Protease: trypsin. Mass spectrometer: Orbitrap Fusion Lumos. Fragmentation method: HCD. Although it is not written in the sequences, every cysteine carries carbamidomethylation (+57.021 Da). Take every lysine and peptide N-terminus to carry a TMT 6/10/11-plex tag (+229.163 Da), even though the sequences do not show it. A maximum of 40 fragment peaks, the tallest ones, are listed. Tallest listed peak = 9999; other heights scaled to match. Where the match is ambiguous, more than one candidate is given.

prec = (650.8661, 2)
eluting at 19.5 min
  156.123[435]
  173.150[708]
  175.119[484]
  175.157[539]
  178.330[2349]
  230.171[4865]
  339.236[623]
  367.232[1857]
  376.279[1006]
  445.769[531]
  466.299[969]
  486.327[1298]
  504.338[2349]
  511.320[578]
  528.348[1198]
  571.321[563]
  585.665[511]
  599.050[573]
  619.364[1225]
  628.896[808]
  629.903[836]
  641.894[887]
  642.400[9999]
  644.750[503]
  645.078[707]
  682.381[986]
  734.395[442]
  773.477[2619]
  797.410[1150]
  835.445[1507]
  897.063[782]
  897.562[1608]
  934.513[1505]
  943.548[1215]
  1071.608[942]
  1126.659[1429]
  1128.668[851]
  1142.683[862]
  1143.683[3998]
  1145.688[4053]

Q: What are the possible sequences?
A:
#1 HVTDDQK | 99%

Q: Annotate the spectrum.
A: 230.17 is tag ion, 339.24 is a1, 367.23 is b1, 376.28 is y1, 466.30 is b2, 486.33 is y2-H2O, 504.34 is y2, 619.36 is y3, 682.38 is b4, 734.40 is y4, 797.41 is b5, 835.45 is y5, 934.51 is y6